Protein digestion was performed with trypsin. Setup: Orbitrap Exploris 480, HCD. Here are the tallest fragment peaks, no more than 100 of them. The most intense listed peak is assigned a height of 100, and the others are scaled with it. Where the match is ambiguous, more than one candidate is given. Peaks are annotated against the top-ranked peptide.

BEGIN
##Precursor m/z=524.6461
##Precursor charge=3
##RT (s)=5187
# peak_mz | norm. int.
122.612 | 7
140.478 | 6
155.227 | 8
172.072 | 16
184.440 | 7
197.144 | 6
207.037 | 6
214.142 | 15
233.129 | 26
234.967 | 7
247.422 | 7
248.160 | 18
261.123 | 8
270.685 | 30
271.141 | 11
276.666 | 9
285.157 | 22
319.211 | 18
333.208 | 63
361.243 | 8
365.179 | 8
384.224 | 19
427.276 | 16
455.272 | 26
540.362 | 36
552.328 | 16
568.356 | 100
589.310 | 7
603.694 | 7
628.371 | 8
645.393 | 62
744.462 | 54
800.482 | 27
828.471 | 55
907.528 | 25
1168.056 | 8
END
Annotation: y2 248.160, y3 361.243, y6 645.393, y7 744.462, y8 907.528, b5 455.272, b6 568.356, b7 2+ 333.208, b8 828.471, y6-NH3 628.371, a5 427.276, a6 540.362, a8 800.482, int(GN) 172.072, int(PY-CO) 233.129, int(PY) 261.123, int(VGN) 271.141, int(GNL) 285.157, int(VGNL) 384.224
Rank 1: AARGVLPYVGNLITK
Est. probability: 99%
Modified residues: none; Formula: C72H122N20O19; Calculated monoisotopic mass: 1570.9195 Da; Share of listed intensity explained: 78%; Bonds covered: 7 of 14; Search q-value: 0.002; Measured neutral mass: 1570.916 Da; Specificity: one end was not made by the enzyme